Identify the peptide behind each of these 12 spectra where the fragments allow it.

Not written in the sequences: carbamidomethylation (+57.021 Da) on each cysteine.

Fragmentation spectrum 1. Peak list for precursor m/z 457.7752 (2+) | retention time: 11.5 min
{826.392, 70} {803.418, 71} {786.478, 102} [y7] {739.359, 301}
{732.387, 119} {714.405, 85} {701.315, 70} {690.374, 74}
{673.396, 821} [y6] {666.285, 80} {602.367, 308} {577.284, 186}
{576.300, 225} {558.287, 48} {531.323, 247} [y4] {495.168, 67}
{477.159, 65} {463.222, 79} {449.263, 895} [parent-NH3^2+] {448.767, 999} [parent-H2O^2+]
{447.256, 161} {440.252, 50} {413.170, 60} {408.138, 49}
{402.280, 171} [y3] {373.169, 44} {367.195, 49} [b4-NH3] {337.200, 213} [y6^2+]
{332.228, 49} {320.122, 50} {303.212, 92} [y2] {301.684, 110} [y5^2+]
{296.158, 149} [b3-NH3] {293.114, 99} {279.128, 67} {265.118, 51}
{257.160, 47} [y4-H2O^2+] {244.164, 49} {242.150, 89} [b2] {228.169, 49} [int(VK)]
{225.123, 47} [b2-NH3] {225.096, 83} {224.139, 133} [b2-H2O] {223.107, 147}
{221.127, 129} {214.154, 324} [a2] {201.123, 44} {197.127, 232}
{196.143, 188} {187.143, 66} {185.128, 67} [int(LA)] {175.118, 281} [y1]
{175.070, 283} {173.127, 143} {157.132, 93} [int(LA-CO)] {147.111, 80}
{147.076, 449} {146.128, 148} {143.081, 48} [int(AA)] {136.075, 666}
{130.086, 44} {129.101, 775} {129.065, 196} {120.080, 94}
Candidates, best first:
  QLAAEVKR: secure

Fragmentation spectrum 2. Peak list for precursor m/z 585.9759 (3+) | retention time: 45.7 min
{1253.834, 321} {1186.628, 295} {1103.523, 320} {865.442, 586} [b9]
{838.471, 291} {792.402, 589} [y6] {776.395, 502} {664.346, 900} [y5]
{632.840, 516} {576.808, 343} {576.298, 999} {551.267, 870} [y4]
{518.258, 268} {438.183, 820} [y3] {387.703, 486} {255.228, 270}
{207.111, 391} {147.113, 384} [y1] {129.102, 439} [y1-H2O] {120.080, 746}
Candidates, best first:
  IPTPPNTSGVQLICMK: probable

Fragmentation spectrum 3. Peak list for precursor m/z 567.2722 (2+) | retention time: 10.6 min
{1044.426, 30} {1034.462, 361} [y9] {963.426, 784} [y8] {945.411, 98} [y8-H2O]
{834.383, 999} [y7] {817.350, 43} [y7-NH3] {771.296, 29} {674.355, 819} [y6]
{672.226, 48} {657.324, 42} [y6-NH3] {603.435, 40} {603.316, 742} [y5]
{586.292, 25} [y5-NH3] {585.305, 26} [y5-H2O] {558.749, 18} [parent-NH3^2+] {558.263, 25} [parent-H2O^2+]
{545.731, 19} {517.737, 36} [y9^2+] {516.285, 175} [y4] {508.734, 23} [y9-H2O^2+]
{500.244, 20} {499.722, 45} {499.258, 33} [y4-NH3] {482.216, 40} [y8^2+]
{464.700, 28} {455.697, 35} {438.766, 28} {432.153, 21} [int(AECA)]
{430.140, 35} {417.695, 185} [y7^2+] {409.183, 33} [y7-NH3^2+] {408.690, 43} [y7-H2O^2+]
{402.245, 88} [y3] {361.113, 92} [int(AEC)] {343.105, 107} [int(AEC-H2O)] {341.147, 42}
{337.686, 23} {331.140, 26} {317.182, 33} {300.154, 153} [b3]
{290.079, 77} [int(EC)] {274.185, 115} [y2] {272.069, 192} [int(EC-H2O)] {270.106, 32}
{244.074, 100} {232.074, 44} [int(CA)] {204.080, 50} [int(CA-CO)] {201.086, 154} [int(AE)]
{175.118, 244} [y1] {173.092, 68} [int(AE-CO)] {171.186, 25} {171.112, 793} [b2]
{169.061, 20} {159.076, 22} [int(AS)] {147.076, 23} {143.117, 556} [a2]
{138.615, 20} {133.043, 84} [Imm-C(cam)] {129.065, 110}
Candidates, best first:
  VAECASNQVR: secure

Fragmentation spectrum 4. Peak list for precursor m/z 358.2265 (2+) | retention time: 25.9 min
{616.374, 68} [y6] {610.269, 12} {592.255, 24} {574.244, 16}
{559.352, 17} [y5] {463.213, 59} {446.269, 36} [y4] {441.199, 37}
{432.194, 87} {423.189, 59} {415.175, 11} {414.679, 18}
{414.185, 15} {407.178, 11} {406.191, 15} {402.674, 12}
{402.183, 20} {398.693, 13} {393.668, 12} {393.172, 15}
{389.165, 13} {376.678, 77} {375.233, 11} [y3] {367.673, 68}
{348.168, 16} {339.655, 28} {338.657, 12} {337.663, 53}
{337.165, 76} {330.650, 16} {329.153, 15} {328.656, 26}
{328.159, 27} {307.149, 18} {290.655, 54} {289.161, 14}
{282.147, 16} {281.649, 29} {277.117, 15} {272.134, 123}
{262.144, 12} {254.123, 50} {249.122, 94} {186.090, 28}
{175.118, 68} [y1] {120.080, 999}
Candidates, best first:
  VGIASIR: probable

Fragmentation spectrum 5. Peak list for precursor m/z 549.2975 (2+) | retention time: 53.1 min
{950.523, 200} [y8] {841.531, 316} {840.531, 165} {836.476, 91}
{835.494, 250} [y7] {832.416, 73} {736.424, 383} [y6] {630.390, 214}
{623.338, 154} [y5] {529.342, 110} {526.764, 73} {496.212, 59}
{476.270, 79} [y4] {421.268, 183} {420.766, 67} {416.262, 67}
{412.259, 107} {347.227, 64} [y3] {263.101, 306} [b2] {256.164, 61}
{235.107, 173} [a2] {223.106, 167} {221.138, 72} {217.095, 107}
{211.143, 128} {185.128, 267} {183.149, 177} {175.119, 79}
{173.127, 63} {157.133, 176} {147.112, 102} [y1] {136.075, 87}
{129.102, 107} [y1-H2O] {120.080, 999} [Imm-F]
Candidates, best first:
  FDVLFESLK: secure

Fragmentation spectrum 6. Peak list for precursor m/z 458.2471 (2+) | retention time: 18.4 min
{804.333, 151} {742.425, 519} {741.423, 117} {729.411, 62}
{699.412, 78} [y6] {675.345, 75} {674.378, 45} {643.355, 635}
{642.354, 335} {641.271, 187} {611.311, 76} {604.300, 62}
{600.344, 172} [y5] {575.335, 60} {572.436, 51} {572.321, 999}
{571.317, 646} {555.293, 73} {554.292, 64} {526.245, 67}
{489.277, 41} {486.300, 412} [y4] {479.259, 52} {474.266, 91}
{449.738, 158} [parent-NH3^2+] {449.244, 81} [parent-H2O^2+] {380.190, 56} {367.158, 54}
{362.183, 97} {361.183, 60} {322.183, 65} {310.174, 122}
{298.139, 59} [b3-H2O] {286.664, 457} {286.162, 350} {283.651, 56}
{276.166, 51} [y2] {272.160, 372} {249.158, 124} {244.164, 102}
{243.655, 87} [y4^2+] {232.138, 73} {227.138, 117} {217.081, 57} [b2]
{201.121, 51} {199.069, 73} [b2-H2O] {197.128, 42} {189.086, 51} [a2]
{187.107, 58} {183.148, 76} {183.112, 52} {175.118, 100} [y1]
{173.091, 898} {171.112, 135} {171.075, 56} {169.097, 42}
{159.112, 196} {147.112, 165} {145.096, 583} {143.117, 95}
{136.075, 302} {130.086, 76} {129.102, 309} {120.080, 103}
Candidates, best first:
  ESVNPITR: probable

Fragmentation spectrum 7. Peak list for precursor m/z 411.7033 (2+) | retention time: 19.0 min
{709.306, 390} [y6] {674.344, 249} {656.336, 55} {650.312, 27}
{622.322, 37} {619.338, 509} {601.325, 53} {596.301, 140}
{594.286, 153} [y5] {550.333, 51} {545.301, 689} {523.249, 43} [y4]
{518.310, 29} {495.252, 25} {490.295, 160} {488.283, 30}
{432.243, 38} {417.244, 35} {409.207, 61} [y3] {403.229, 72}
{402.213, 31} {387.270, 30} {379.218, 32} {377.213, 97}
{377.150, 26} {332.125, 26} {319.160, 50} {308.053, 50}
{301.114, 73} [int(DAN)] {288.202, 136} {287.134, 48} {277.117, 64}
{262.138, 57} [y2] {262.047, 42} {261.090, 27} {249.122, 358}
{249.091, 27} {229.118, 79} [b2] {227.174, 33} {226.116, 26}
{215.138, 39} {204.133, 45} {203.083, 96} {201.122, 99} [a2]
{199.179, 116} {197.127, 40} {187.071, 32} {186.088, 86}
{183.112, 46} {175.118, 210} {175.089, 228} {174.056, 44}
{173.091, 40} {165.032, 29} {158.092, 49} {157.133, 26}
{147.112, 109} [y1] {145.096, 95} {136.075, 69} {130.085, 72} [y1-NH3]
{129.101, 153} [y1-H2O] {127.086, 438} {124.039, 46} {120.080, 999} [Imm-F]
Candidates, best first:
  IDANFDK: secure

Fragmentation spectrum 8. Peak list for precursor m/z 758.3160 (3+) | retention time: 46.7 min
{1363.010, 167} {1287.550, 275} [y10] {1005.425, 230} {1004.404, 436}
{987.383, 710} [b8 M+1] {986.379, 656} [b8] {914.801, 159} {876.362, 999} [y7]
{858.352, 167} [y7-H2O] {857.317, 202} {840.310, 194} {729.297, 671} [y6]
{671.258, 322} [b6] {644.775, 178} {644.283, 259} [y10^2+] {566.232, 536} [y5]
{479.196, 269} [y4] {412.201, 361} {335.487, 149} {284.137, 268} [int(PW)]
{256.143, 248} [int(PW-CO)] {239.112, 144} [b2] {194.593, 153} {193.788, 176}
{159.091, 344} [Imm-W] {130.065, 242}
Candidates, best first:
  THTDSEWEPWQFYSGSCR: probable

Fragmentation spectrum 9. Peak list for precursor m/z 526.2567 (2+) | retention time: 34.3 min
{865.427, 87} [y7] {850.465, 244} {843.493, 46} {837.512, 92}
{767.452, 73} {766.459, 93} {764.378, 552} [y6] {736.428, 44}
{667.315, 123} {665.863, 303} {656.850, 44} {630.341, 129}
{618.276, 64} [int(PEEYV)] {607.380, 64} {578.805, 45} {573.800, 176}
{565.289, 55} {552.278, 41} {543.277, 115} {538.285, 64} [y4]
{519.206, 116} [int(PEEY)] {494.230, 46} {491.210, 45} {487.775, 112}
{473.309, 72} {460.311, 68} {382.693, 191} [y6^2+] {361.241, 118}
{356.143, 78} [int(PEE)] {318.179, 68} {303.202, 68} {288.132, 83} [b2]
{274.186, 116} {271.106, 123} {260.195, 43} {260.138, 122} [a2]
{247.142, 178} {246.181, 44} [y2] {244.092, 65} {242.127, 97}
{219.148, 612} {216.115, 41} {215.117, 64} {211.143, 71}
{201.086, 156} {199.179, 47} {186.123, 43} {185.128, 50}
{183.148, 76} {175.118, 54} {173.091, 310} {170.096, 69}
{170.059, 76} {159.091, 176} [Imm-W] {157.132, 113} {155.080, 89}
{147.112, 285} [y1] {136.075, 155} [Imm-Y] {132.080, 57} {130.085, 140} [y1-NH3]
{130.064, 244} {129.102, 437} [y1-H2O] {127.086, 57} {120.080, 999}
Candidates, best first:
  WTPEEYVK: secure

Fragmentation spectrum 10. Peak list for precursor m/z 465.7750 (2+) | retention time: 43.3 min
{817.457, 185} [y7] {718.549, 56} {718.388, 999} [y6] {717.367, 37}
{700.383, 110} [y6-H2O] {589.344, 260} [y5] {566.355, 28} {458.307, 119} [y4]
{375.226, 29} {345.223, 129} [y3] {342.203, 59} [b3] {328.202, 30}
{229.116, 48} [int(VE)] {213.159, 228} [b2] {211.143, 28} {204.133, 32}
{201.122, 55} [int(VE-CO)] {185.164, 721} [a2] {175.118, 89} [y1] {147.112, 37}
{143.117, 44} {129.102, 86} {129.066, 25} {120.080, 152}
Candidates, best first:
  LVEMLGLR: secure

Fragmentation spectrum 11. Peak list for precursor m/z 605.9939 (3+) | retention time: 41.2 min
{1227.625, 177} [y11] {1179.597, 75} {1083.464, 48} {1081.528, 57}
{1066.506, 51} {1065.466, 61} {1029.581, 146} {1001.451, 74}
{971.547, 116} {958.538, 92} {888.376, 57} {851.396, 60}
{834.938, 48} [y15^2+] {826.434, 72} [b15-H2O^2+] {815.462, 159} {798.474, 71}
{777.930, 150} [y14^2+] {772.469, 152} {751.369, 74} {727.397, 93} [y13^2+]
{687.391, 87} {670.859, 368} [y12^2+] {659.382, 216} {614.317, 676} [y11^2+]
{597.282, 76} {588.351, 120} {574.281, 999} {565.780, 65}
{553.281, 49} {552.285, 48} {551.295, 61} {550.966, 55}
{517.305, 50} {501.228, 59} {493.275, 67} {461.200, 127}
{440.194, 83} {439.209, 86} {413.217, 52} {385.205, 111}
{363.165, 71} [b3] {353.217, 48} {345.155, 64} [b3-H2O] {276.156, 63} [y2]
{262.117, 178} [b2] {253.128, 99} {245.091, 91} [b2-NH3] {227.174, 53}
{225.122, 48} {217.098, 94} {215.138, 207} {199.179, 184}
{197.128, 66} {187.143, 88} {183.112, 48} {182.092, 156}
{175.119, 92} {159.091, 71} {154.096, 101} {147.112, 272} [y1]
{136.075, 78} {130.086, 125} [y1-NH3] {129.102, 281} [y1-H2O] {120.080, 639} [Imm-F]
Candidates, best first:
  FNTILPQAIRDEAAEK: probable

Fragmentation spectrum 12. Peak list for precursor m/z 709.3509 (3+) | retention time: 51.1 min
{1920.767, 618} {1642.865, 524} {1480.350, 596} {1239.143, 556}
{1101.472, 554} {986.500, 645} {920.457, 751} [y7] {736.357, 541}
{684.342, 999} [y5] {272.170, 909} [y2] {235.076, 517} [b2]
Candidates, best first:
  M[Oxidation]SETGFEPVIVVHPWEPR: uncertain

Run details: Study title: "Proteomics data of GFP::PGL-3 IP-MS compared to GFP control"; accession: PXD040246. The origin of the sample is Caenorhabditis elegans. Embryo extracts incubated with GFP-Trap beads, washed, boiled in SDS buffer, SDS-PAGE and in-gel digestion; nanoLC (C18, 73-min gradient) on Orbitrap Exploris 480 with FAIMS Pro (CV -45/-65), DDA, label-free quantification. Sample conditions: material: embryos; treatment: heat stress (26 °C); extract: GFP-Trap immunoprecipitation. Protease: trypsin. Mass spectrometer Orbitrap Exploris 480, fragmentation HCD.